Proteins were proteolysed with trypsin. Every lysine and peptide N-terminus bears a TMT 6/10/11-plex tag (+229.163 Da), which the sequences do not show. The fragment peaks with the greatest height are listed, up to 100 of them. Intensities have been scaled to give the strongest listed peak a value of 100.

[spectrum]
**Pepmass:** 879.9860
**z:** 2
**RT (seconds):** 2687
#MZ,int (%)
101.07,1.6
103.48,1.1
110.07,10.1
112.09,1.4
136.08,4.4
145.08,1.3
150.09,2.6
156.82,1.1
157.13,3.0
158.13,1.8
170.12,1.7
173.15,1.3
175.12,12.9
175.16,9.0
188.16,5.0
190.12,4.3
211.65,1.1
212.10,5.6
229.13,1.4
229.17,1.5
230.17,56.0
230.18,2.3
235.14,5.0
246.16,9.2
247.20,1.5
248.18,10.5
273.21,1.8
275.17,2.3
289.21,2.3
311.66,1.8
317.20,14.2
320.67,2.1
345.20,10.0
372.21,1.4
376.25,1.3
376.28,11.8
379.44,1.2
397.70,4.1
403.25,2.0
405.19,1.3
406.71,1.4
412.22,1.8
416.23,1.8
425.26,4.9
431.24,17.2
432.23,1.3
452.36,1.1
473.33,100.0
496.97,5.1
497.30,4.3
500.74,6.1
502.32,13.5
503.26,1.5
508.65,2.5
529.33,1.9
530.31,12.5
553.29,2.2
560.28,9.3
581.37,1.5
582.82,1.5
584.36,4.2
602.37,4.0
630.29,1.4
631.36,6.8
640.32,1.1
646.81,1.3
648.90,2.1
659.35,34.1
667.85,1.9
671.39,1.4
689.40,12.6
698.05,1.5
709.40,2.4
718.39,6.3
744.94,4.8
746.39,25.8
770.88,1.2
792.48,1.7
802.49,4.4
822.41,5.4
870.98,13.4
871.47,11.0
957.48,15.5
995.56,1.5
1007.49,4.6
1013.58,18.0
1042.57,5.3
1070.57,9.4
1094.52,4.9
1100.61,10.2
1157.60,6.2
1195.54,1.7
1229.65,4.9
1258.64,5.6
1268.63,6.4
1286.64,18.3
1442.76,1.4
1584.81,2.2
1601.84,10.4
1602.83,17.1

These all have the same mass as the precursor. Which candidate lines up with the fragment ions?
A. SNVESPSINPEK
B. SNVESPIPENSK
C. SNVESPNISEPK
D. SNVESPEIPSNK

C, sequence SNVESPNISEPK. A count of matched b and y ions gives 12 for A, 10 for B, 18 for C and 10 for D.

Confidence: firm
Fragment ions:
212.10,int. PN
230.17,whole tag
289.21,a1
317.20,b1
376.28,y1
403.25,a2
412.22,int. SPNI
431.24,b2
473.33,y2
502.32,a3
530.31,b3
584.36,y3-H2O
602.37,y3
631.36,a4
659.35,b4
671.39,y4-H2O
689.40,y4
718.39,a5
746.39,b5
802.49,y5
870.98,precursor-H2O^2
871.47,precursor-NH3^2
957.48,b7
995.56,y7-H2O
1013.58,y7
1042.57,a8
1070.57,b8
1100.61,y8
1157.60,b9
1229.65,y9
1258.64,a10
1268.63,b10-H2O
1286.64,b10
1442.76,y11